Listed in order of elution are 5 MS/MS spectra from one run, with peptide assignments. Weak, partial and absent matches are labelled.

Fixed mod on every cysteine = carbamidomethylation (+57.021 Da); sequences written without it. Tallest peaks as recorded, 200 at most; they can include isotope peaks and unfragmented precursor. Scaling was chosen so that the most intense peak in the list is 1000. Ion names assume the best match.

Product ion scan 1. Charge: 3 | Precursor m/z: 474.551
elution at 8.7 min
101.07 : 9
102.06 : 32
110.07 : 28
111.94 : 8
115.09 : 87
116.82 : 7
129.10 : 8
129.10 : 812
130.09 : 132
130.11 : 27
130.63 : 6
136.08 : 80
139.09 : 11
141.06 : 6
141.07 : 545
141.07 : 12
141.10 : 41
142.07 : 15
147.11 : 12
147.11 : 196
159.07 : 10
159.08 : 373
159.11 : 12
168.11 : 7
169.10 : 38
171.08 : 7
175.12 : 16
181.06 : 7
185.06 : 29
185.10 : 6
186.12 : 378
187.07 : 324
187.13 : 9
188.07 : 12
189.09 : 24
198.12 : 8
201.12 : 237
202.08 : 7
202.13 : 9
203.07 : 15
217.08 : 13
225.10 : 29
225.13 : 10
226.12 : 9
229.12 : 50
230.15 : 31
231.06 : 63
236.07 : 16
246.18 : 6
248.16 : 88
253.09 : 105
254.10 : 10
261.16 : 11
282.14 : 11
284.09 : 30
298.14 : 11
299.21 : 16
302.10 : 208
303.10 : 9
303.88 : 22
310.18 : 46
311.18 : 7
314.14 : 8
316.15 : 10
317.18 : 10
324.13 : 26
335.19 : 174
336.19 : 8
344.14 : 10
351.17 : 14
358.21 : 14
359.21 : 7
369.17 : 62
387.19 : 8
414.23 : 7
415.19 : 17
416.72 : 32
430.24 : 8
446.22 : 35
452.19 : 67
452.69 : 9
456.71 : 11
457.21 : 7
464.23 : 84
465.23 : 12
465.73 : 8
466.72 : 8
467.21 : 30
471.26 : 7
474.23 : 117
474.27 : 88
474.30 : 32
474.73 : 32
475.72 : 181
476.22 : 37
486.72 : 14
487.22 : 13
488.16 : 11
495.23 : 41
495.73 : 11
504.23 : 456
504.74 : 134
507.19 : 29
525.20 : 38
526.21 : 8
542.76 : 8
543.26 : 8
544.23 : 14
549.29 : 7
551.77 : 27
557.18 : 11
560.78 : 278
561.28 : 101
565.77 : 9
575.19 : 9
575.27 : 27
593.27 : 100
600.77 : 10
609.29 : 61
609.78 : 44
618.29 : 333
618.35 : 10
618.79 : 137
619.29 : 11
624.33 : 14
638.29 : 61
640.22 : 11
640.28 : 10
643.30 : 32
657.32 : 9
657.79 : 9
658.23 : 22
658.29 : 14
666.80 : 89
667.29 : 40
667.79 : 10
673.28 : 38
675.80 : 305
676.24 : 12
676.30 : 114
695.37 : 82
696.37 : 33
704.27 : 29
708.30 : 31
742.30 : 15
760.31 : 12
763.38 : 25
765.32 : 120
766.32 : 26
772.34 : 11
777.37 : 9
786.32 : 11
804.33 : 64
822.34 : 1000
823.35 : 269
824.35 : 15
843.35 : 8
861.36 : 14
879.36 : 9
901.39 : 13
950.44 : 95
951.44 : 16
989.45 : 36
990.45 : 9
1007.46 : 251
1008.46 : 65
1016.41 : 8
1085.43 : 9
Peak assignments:
* 147.11 = y1
* 248.16 = y2
* 335.19 = y3
* 464.23 = y4
* 593.27 = y5
* 708.30 = y6
* 765.32 = y7
* 822.34 = y8
* 950.44 = y9
* 1007.46 = y10
* 504.23 = y10(2+)
* 560.78 = y11(2+)
* 618.29 = y12(2+)
* 675.80 = y13(2+)
* 187.07 = b2
* 302.10 = b3
* 657.32 = b7
* 544.23 = b11(2+)
* 129.10 = y1-H2O
* 130.09 = y1-NH3
* 230.15 = y2-H2O
* 317.18 = y3-H2O
* 446.22 = y4-H2O
* 575.27 = y5-H2O
* 804.33 = y8-H2O
* 466.72 = y9-H2O(2+)
* 467.21 = y9-NH3(2+)
* 989.45 = y10-H2O
* 495.23 = y10-H2O(2+)
* 551.77 = y11-H2O(2+)
* 609.29 = y12-H2O(2+)
* 666.80 = y13-H2O(2+)
* 284.09 = b3-H2O
* 159.08 = a2
* 171.08 = internal ST-H2O
* 186.12 = internal GK
* 189.09 = internal ST
* 201.12 = internal DL-CO
* 203.07 = internal DD-CO
* 217.08 = internal ES
* 229.12 = internal DL
* 231.06 = internal DD
* 299.21 = internal LGK
* 344.14 = internal DDL
* 414.23 = internal DLGK
* 102.06 = E immonium
* 130.11 = y1-H2O M+1
* 187.13 = internal GK M+1
* 188.07 = b2 M+1
* 202.13 = internal DL-CO M+1
* 303.10 = b3 M+1
* 336.19 = y3 M+1
* 495.73 = y10-H2O(2+) M+1
* 504.74 = y10(2+) M+1
* 561.28 = y11(2+) M+1
* 618.79 = y12(2+) M+1
* 619.29 = y12(2+) M+2
* 667.29 = y13-H2O(2+) M+1
* 667.79 = y13-H2O(2+) M+2
* 676.30 = y13(2+) M+1
* 766.32 = y7 M+1
* 823.35 = y8 M+1
* 824.35 = y8 M+2
* 951.44 = y9 M+1
* 990.45 = y10-H2O M+1
* 1008.46 = y10 M+1
Best match: ADDLGKGGN[Deamidated]EESTK 99%
Intensity explained: 73%
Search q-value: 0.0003

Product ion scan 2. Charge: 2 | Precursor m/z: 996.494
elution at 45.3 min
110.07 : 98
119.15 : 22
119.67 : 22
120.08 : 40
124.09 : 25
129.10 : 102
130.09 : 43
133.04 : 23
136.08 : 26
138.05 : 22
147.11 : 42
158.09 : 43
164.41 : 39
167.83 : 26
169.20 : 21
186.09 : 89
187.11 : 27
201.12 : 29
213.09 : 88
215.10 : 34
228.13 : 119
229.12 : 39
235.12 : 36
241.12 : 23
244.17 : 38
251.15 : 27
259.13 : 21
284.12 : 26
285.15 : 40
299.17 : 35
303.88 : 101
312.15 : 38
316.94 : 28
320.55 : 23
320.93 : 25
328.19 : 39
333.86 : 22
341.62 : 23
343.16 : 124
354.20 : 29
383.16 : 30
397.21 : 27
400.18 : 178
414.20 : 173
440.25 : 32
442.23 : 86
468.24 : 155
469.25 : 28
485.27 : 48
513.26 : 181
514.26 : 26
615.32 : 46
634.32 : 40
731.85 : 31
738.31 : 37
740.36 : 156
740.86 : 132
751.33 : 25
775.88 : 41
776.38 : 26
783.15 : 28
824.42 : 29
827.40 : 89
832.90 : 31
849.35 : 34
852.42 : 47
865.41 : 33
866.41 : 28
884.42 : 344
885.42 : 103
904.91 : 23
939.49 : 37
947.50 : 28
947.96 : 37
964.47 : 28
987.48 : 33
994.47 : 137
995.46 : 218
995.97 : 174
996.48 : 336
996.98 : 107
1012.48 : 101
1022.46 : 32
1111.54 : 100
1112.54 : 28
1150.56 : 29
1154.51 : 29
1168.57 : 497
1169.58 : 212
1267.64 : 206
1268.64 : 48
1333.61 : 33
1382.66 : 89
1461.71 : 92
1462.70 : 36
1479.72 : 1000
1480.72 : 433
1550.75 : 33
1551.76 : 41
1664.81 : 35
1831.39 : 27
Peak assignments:
* 147.11 = y1
* 615.32 = y4
* 827.40 = y6
* 884.42 = y7
* 1012.48 = y8
* 1111.54 = y9
* 1168.57 = y10
* 1267.64 = y11
* 634.32 = y11(2+)
* 1382.66 = y12
* 1479.72 = y13
* 740.36 = y13(2+)
* 1550.75 = y14
* 775.88 = y14(2+)
* 1664.81 = y15
* 832.90 = y15(2+)
* 215.10 = b2
* 328.19 = b3
* 442.23 = b4
* 513.26 = b5
* 824.42 = b8
* 129.10 = y1-H2O
* 130.09 = y1-NH3
* 994.47 = y8-H2O
* 1150.56 = y10-H2O
* 1461.71 = y13-H2O
* 731.85 = y13-NH3(2+)
* 187.11 = a2
* 485.27 = a5
* 987.48 = precursor-H2O(2+)
* 158.09 = internal NA-CO
* 186.09 = internal NA
* 201.12 = internal DI-CO
* 213.09 = internal PD
* 228.13 = internal IN
* 229.12 = internal DI
* 251.15 = internal HL
* 284.12 = internal APD
* 285.15 = internal GVQ
* 299.17 = internal INA
* 312.15 = internal PDV
* 343.16 = internal DIN
* 414.20 = internal DINA
* 468.24 = internal PDVGV
* 110.07 = H immonium
* 469.25 = internal PDVGV M+1
* 740.86 = y13(2+) M+1
* 776.38 = y14(2+) M+1
* 885.42 = y7 M+1
* 1112.54 = y9 M+1
* 1169.58 = y10 M+1
* 1268.64 = y11 M+1
* 1480.72 = y13 M+1
* 1551.76 = y14 M+1
Best match: VDINAPDVGVQGPDW[Dioxidation]HLK 85% or none of these 15%
Intensity explained: 72%
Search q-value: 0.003

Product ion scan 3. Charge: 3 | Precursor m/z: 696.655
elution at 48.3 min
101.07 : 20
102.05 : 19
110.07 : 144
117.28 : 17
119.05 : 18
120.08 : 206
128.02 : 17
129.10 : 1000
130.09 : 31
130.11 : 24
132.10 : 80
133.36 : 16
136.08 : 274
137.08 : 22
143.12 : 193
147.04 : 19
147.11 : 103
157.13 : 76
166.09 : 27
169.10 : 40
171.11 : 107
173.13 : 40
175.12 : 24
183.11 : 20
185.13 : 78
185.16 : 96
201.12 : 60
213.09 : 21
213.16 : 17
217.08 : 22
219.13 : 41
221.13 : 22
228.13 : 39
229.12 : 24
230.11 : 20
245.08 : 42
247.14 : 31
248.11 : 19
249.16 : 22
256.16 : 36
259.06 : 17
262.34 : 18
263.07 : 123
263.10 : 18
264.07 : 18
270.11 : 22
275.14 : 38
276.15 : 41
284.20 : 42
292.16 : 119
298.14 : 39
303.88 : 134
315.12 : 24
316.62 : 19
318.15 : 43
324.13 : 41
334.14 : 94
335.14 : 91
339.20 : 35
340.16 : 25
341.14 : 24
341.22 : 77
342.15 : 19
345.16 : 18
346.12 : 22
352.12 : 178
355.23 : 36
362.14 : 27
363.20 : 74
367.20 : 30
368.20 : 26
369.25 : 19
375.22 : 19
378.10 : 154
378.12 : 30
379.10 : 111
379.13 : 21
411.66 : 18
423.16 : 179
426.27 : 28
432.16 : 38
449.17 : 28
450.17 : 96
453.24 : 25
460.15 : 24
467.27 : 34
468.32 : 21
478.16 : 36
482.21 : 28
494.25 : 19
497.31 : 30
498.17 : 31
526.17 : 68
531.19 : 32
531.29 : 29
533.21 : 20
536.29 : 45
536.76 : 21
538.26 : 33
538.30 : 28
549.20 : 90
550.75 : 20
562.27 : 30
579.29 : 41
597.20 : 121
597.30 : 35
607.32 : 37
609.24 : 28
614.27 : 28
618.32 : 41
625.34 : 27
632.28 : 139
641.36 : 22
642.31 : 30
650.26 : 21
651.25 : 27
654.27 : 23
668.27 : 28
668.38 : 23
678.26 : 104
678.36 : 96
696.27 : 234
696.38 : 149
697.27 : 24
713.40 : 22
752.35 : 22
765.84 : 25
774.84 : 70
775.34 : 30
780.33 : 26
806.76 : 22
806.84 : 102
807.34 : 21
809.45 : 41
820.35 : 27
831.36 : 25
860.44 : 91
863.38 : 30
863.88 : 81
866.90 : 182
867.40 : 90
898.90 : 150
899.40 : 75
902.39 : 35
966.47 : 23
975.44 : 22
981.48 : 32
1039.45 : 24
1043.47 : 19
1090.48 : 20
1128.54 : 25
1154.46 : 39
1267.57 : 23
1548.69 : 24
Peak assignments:
* 132.10 = y1
* 219.13 = y2
* 831.36 = y7
* 902.39 = y8
* 1039.45 = y9
* 1154.46 = y10
* 1267.57 = y11
* 806.84 = y14(2+)
* 863.38 = y15(2+)
* 898.90 = y16(2+)
* 642.31 = y17(3+)
* 292.16 = b2
* 363.20 = b3
* 201.12 = y2-H2O
* 654.27 = y6-CH4SO
* 975.44 = y9-CH4SO
* 1090.48 = y10-CH4SO
* 774.84 = y14-CH4SO(2+)
* 866.90 = y16-CH4SO(2+)
* 275.14 = b2-NH3
* 102.05 = E immonium
* 110.07 = H immonium
* 136.08 = Y immonium
* 137.08 = Y immonium M+1
* 775.34 = y14-CH4SO(2+) M+1
* 807.34 = y14(2+) M+1
* 867.40 = y16-CH4SO(2+) M+1
* 899.40 = y16(2+) M+1
Best match: YKAISEELDHALNDM[Oxidation]TSI + a sodium ion in place of a proton (+21.982 Da) (site open) 75% or none of these 25%

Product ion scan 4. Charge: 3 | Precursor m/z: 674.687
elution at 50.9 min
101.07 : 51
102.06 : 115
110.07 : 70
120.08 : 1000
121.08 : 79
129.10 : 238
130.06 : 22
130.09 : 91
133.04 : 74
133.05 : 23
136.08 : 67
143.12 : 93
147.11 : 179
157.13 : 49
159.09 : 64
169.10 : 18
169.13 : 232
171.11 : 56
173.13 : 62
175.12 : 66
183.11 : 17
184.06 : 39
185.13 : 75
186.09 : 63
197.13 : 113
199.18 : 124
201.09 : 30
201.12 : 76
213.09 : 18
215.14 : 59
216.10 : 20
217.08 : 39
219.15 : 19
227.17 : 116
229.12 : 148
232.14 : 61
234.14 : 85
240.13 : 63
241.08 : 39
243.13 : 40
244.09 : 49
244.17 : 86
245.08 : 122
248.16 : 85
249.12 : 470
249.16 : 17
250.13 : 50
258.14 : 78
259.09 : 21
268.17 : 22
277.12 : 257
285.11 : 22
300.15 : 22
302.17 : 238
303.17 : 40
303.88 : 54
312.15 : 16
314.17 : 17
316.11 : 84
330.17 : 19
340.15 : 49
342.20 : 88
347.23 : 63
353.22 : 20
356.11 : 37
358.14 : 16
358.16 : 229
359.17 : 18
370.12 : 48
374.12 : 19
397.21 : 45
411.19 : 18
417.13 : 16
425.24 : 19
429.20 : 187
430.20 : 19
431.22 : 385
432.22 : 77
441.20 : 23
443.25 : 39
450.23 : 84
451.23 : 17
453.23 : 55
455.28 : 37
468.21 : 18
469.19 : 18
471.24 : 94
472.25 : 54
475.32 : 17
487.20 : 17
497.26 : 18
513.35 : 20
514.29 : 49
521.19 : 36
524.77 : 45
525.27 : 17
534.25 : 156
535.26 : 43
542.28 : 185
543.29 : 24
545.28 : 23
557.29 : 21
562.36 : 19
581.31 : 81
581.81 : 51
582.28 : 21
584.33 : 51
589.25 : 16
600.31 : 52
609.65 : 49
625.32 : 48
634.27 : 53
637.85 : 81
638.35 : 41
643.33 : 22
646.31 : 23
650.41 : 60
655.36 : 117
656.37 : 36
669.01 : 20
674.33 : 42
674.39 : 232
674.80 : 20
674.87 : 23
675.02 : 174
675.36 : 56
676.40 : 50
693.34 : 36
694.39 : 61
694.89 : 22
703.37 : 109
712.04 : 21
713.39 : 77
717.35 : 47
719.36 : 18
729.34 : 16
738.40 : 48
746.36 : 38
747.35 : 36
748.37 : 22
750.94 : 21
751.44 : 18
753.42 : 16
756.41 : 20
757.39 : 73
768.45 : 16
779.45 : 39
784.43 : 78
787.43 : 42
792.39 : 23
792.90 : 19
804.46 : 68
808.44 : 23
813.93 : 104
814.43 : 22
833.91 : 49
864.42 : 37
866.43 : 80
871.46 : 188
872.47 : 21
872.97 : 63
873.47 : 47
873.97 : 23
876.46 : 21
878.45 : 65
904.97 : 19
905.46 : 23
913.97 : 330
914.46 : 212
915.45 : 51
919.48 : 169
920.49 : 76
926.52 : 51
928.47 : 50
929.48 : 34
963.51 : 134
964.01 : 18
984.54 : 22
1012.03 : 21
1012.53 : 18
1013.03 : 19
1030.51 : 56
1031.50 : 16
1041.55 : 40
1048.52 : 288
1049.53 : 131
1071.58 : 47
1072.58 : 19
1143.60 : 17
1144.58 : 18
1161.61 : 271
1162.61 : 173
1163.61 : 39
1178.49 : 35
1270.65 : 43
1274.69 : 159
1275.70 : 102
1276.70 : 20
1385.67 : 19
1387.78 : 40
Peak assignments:
* 147.11 = y1
* 234.14 = y2
* 347.23 = y3
* 475.32 = y4
* 562.36 = y5
* 676.40 = y6
* 804.46 = y7
* 919.48 = y8
* 1048.52 = y9
* 524.77 = y9(2+)
* 1161.61 = y10
* 581.31 = y10(2+)
* 1274.69 = y11
* 637.85 = y11(2+)
* 1387.78 = y12
* 694.39 = y12(2+)
* 750.94 = y13(2+)
* 808.44 = y14(2+)
* 872.97 = y15(2+)
* 277.12 = b2
* 521.19 = b4
* 634.27 = b5
* 747.35 = b6
* 129.10 = y1-H2O
* 130.09 = y1-NH3
* 787.43 = y7-NH3
* 1030.51 = y9-H2O
* 1031.50 = y9-NH3
* 1143.60 = y10-H2O
* 1144.58 = y10-NH3
* 729.34 = b6-H2O
* 249.12 = a2
* 719.36 = a6
* 340.15 = internal EDL-H2O
* 342.20 = internal DLL
* 356.11 = internal EED-H2O
* 358.14 = internal DQN
* 358.16 = internal EDL
* 374.12 = internal EED
* 455.28 = internal DLLL
* 471.24 = internal EDLL
* 487.20 = internal EEDL
* 101.07 = Q immonium
* 102.06 = E immonium
* 120.08 = F immonium
* 121.08 = F immonium M+1
* 250.13 = a2 M+1
* 359.17 = internal EDL M+1
* 472.25 = internal EDLL M+1
* 525.27 = y9(2+) M+1
* 581.81 = y10(2+) M+1
* 638.35 = y11(2+) M+1
* 694.89 = y12(2+) M+1
* 751.44 = y13(2+) M+1
* 873.47 = y15(2+) M+1
* 873.97 = y15(2+) M+2
* 920.49 = y8 M+1
* 1049.53 = y9 M+1
* 1162.61 = y10 M+1
* 1163.61 = y10 M+2
* 1275.70 = y11 M+1
* 1276.70 = y11 M+2
Best match: FEEDLLLLEDQNSKLSK via the M+1 peak 99%
Intensity explained: 42%
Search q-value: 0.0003

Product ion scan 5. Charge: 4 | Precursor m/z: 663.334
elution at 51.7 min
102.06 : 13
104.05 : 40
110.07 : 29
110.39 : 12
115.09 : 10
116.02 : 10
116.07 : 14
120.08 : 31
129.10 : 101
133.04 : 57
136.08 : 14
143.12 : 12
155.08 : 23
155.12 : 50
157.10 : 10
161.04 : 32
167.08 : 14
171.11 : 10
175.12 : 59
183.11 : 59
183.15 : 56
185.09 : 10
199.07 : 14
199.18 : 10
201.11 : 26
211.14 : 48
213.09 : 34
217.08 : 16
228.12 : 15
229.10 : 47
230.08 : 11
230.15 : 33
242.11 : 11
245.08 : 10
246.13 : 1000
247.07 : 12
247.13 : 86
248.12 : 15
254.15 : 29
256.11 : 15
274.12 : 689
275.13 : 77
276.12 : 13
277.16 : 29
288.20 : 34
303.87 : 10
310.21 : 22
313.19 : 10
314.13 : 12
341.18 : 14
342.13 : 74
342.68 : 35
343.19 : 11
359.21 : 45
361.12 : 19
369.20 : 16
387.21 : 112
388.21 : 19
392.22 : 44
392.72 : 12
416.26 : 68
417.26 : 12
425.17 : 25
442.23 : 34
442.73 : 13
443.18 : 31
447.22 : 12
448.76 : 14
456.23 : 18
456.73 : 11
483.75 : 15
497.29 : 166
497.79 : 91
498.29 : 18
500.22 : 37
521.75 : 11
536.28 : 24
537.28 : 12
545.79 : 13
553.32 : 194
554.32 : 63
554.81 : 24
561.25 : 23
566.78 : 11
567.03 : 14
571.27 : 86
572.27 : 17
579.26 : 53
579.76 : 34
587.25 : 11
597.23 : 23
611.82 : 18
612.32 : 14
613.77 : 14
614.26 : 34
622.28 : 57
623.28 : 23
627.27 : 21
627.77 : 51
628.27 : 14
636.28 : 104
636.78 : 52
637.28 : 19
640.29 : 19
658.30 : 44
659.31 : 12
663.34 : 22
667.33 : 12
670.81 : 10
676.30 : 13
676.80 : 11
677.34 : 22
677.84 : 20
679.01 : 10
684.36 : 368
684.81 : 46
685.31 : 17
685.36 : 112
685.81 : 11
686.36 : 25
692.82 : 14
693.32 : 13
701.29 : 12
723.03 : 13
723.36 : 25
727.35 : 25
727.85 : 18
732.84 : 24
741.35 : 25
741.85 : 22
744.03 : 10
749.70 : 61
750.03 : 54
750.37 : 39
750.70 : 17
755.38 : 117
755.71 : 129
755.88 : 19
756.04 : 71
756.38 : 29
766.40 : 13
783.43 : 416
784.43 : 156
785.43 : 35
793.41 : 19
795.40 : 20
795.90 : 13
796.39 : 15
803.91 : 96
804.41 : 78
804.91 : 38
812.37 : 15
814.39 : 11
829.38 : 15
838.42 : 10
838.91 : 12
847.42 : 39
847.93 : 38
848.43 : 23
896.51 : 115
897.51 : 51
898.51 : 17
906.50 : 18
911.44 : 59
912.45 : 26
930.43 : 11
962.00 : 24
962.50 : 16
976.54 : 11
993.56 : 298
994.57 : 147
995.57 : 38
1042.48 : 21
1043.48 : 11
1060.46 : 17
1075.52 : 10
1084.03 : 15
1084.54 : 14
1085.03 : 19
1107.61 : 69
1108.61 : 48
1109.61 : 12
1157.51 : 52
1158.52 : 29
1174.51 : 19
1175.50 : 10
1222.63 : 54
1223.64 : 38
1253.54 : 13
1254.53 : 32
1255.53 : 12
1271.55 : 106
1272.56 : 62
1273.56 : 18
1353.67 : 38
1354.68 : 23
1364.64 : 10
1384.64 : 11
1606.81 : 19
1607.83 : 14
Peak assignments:
* 175.12 = y1
* 288.20 = y2
* 416.26 = y3
* 553.32 = y4
* 277.16 = y4(2+)
* 684.36 = y5
* 342.68 = y5(2+)
* 783.43 = y6
* 392.22 = y6(2+)
* 896.51 = y7
* 448.76 = y7(2+)
* 993.56 = y8
* 497.29 = y8(2+)
* 1107.61 = y9
* 1222.63 = y10
* 611.82 = y10(2+)
* 1353.67 = y11
* 677.34 = y11(2+)
* 1606.81 = y14
* 803.91 = y14(2+)
* 536.28 = y14(3+)
* 847.42 = y15(2+)
* 962.00 = y17(2+)
* 1084.03 = y19(2+)
* 723.03 = y19(3+)
* 566.78 = y20(4+)
* 274.12 = b2
* 387.21 = b3
* 829.38 = b7
* 667.33 = y5-NH3
* 766.40 = y6-NH3
* 976.54 = y8-NH3
* 545.79 = y9-NH3(2+)
* 795.40 = y14-NH3(2+)
* 838.42 = y15-H2O(2+)
* 838.91 = y15-NH3(2+)
* 1075.52 = y19-NH3(2+)
* 256.11 = b2-H2O
* 369.20 = b3-H2O
* 133.04 = a1
* 246.13 = a2
* 359.21 = a3
* 129.10 = internal GV-CO
* 155.08 = internal PG
* 157.10 = internal GV
* 167.08 = internal SP-H2O
* 183.15 = internal IP-CO
* 185.09 = internal SP
* 211.14 = internal IP
* 213.09 = internal PN[Deamidated]
* 217.08 = internal N[Deamidated]E-CO
* 230.08 = internal DN
* 230.15 = internal TK
* 242.11 = internal SPG
* 245.08 = internal N[Deamidated]E
* 247.07 = internal MD
* 254.15 = internal PGV
* 310.21 = internal PLV
* 313.19 = internal KSP
* 341.18 = internal SPGV
* 342.13 = internal PN[Deamidated]E
* 361.12 = internal MDN
* 443.18 = internal PN[Deamidated]ET
* 500.22 = internal PGVMD
* 571.27 = internal PN[Deamidated]ETK
* 614.26 = internal PGVMDN
* 658.30 = internal PN[Deamidated]ETKS
* 102.06 = E immonium
* 104.05 = M immonium
* 110.07 = H immonium
* 247.13 = a2 M+1
* 275.13 = b2 M+1
* 343.19 = y5(2+) M+1
* 388.21 = b3 M+1
* 392.72 = y6(2+) M+1
* 417.26 = y3 M+1
* 497.79 = y8(2+) M+1
* 498.29 = y8(2+) M+2
* 554.32 = y4 M+1
* 567.03 = y20(4+) M+1
* 572.27 = internal PN[Deamidated]ETK M+1
* 612.32 = y10(2+) M+1
* 659.31 = internal PN[Deamidated]ETKS M+1
* 677.84 = y11(2+) M+1
* 685.36 = y5 M+1
* 686.36 = y5 M+2
* 723.36 = y19(3+) M+1
* 784.43 = y6 M+1
* 785.43 = y6 M+2
* 795.90 = y14-NH3(2+) M+1
* 796.39 = y14-NH3(2+) M+2
* 804.41 = y14(2+) M+1
* 804.91 = y14(2+) M+2
* 847.93 = y15(2+) M+1
* 848.43 = y15(2+) M+2
* 897.51 = y7 M+1
* 898.51 = y7 M+2
* 962.50 = y17(2+) M+1
* 994.57 = y8 M+1
* 995.57 = y8 M+2
* 1084.54 = y19(2+) M+1
* 1085.03 = y19(2+) M+2
* 1108.61 = y9 M+1
* 1109.61 = y9 M+2
* 1223.64 = y10 M+1
* 1354.68 = y11 M+1
Best match: CIIPN[Deamidated]ETKSPGVMDNPLVMHQLR 95%
Intensity explained: 72%
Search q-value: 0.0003

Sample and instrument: Sample from Homo sapiens. Sample details: material: right atrium biopsy; clinical group: mitral valve regurgitation; fraction: 2. For digestion, trypsin was used. Run on Q Exactive, fragmented with HCD.